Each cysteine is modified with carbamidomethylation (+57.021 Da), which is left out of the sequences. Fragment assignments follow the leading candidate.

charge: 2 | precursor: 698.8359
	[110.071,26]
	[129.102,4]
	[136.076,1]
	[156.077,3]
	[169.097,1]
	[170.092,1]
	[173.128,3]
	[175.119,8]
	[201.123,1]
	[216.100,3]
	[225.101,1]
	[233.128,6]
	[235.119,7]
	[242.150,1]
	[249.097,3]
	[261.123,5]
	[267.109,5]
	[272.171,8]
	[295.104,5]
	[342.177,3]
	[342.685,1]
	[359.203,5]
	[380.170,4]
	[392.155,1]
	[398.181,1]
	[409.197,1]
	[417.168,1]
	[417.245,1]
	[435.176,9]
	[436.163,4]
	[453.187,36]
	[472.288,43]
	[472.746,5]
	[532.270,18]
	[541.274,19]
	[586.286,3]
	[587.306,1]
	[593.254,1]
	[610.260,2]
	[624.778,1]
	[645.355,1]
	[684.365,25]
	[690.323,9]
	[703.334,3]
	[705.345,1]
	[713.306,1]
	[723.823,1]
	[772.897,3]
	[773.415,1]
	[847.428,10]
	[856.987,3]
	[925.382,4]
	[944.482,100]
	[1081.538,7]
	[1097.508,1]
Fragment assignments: 175.119: y1+; 359.203: y3+; 472.288: y4+; 684.365: y6+; 342.685: y6++; 847.428: y7+; 944.482: y8+; 472.746: y8++; 1081.538: y9+; 541.274: y9++; 453.187: b3+; 713.306: b5+; 925.382: b7+; 342.177: y3-NH3+; 532.270: y9-H2O++; 435.176: b3-H2O+; 690.323: p-NH3++; 233.128: PY-CO internal; 235.119: HP internal; 249.097: EH-H2O internal; 261.123: PY internal; 267.109: EH internal; 398.181: HPY internal; 586.286: PYPDL internal; 110.071: imm H; 136.076: imm Y
Best hit: WEHPYPDLPSR
Certainty: 99%
Elemental formula: C65H89N17O18; Bond coverage: 7 of 10; Observed mass: 1395.657 Da; Residues whose order the peaks leave open: W1-E2, P6-D7, P9-S10

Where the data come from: The sample is from Homo sapiens. Fragment ions were generated by HCD.